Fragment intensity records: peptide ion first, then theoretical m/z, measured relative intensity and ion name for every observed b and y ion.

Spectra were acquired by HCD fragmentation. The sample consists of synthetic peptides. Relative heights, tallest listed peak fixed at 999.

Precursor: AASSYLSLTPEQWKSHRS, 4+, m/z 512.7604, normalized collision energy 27
- 106.050 ... 30 y1
- 143.081 ... 110 b2
- 230.114 ... 20 b3
- 385.528 ... 150 y9+++
- 419.211 ... 60 y10+++
- 464.741 ... 20 y7++
- 480.209 ... 40 b5
- 486.242 ... 60 y4
- 529.262 ... 40 y8++
- 577.789 ... 999 y9++
- 593.293 ... 40 b6
- 614.337 ... 20 y5
- 628.313 ... 470 y10++
- 680.325 ... 30 b7
- 684.855 ... 140 y11++
- 728.371 ... 290 y12++
- 784.913 ... 50 y13++
- 793.409 ... 10 b8
- 800.416 ... 20 y6
- 866.444 ... 10 y14++
- 1154.570 ... 10 y9

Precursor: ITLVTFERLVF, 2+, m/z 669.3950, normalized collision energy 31
- 166.086 ... 120 y1
- 215.139 ... 420 b2
- 265.155 ... 60 y2
- 328.223 ... 130 b3
- 427.292 ... 70 b4
- 480.779 ... 160 b8++
- 528.339 ... 30 b5
- 534.340 ... 80 y4
- 537.321 ... 20 b9++
- 663.382 ... 130 y5
- 810.451 ... 310 y6
- 911.499 ... 999 y7
- 960.551 ... 100 b8
- 1010.567 ... 480 y8
- 1073.635 ... 140 b9
- 1123.651 ... 360 y9
- 1172.704 ... 50 b10
- 1224.699 ... 120 y10

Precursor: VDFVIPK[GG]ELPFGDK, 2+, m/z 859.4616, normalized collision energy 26
- 215.103 ... 20 b2
- 319.161 ... 20 y3
- 362.171 ... 280 b3
- 461.239 ... 370 b4
- 563.282 ... 100 y5
- 572.803 ... 440 y9++
- 574.324 ... 170 b5
- 629.346 ... 190 y10++
- 676.366 ... 20 y6
- 752.414 ... 40 y12++
- 805.409 ... 30 y7
- 809.927 ... 20 y13++
- 1047.547 ... 40 y8
- 1144.600 ... 999 y9
- 1155.641 ... 20 b9
- 1257.684 ... 190 y10
- 1356.752 ... 20 y11

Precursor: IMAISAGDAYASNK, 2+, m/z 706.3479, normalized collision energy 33
- 147.113 ... 40 y1
- 245.132 ... 999 b2
- 261.156 ... 80 y2
- 316.169 ... 939 b3
- 348.188 ... 220 y3
- 419.225 ... 260 y4
- 429.253 ... 30 b4
- 582.288 ... 140 y5
- 653.325 ... 170 y6
- 768.352 ... 50 y7
- 825.374 ... 270 y8
- 896.411 ... 200 y9
- 983.443 ... 649 y10
- 1096.527 ... 160 y11
- 1167.564 ... 270 y12
- 1298.604 ... 30 y13

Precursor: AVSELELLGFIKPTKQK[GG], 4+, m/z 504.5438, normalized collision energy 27
- 171.113 ... 310 b2
- 258.145 ... 20 b3
- 261.156 ... 70 y1
- 358.208 ... 20 y5++
- 368.557 ... 20 y8+++
- 387.187 ... 40 b4
- 387.564 ... 20 y9+++
- 389.214 ... 20 y2
- 422.256 ... 30 y6++
- 425.259 ... 20 y10+++
- 478.798 ... 50 y7++
- 500.271 ... 40 b5
- 543.663 ... 40 y13+++
- 552.332 ... 170 y8++
- 580.843 ... 999 y9++
- 618.357 ... 40 y4
- 629.314 ... 150 b6
- 637.385 ... 400 y10++
- 693.927 ... 340 y11++
- 715.410 ... 300 y5
- 742.398 ... 130 b7
- 758.448 ... 330 y12++
- 814.990 ... 490 y13++
- 843.505 ... 60 y6
- 879.512 ... 20 y14++
- 956.589 ... 20 y7